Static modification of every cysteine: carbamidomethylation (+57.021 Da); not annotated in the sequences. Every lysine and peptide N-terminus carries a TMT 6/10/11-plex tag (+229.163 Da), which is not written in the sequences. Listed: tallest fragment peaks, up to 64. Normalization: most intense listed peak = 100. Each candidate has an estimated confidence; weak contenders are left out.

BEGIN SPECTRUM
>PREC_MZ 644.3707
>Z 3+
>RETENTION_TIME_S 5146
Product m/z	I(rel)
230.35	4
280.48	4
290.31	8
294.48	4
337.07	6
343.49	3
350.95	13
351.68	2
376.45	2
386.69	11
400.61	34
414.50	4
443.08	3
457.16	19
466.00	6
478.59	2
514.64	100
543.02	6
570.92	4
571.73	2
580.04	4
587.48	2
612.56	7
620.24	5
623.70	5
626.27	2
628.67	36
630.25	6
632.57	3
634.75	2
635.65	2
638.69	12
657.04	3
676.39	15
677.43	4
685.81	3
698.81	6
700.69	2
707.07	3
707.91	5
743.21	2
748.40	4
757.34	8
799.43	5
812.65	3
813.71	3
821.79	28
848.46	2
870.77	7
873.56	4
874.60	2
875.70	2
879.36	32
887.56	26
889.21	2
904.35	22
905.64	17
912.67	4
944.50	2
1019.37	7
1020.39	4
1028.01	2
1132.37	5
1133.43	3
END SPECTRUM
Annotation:
m/z 290.31: y2
m/z 676.39: y6
m/z 904.35: y9
m/z 1019.37: y10
m/z 1132.37: y11
m/z 350.95: b2(2+)
m/z 799.43: b3
m/z 400.61: b3(2+)
m/z 912.67: b4
m/z 457.16: b4(2+)
m/z 514.64: b5(2+)
m/z 628.67: b8(2+)
m/z 657.04: b9(2+)
m/z 821.79: b12(2+)
m/z 879.36: b13(2+)
m/z 386.69: y7-H2O(2+)
m/z 638.69: precursor-H2O(3+)
m/z 677.43: y6 M+1
m/z 1020.39: y10 M+1
m/z 1133.43: y11 M+1
Top candidate: KLVIN[Deamidated]GGNGTVEDR (80%) or KLVINGGN[Deamidated]GTVEDR (20%)
Too few site-determining ions to place the modification firmly.
Source protein: CD44 antigen (Cd44, P15379)
Location: 717-730
Precursor neutral mass: 1930.090 Da

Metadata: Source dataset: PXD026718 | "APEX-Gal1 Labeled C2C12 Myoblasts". Organism of origin: Mus musculus. Protease: trypsin. The instrument in this experiment was Orbitrap Fusion; ions were fragmented by CID. Fragments were measured at unit resolution, so match them within 0.5 m/z.